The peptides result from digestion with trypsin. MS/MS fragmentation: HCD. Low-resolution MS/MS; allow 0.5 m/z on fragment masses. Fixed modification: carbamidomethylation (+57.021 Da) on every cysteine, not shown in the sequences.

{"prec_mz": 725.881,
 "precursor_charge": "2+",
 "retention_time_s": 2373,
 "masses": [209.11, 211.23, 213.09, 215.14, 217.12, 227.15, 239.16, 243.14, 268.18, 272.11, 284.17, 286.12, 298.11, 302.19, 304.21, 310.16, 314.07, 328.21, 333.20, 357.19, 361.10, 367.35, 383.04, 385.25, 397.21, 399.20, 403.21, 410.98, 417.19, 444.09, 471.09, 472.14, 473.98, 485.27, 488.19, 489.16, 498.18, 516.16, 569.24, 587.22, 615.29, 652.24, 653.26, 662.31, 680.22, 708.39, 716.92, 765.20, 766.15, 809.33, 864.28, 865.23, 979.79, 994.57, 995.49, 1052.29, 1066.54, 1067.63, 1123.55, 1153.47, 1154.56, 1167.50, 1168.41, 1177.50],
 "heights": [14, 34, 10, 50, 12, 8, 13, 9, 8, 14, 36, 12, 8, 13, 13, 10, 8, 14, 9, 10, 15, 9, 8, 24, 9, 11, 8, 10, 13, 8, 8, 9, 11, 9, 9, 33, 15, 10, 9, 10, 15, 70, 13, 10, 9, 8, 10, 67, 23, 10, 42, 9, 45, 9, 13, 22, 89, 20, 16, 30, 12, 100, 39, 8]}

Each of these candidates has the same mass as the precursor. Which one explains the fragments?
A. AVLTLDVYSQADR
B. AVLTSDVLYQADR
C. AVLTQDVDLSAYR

AVLTSDVLYQADR, listed as B.

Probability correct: 0.99
What each peak is: y2-H2O 272.11 | b3 284.17 | a4 357.19 | y3 361.10 | b4 385.25 | a5 444.09 | y4-H2O 471.09 | b5 or y4-NH3 472.14 | y4 489.16 | b6-H2O 569.24 | b6 587.22 | y5 652.24 | y5 M+1 653.26 | p-H2O++ 716.92 | y6 765.20 | y6 M+1 766.15 | y7 864.28 | y7 M+1 865.23 | y9 1066.54 | y9 M+1 1067.63 | y10 1167.50 | y10 M+1 1168.41